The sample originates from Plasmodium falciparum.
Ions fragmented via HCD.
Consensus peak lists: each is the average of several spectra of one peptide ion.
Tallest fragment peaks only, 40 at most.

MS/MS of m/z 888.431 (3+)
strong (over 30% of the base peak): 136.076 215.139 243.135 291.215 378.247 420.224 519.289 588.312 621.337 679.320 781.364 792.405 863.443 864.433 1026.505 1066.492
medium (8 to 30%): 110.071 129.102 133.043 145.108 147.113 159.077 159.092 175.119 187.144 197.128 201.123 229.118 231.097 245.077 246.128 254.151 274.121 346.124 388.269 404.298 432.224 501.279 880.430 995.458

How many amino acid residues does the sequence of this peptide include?
Peptide length = 21 residues.

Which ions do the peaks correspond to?
| m/z | ion |
|---|---|
| 291.215 | y1 +K(itraq4) |
| 378.247 | y2 +S |
| 254.151 | y3^2 +E |
| 621.337 | y4 +N |
| 781.364 | y5 +C(cam) |
| 880.430 | y6 +V |
| 995.458 | y7 +D |
| 1066.492 | y8 +A |
| 420.224 | b3 +(itraq4)-SST |
| 519.289 | b4 +V |
| 679.320 | b5 +C(cam) |
| 792.405 | b6 +L |
| 863.443 | b7 +A |
| 1026.505 | b8 +Y |
| 501.279 | b4-H2O |
| 187.144 | internal LT-CO |
| 197.128 | internal LT-H2O |
| 201.123 | internal TV |
| 215.139 | internal LT |
| 229.118 | internal DI |
| 231.097 | internal TE |
| 245.077 | internal ED |
| 246.128 | internal C(cam)L-CO |
| 274.121 | internal C(cam)L |
| 346.124 | internal TED |
| 133.043 | imm C(cam) |
| 136.076 | imm Y |
| 145.108 | cleaved tag |
| 864.433 | b7 M+1 |

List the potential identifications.
  (itraq4)-SSTVC(cam)LAYLTEDIADVC(cam)NESK(itraq4), very high, 99%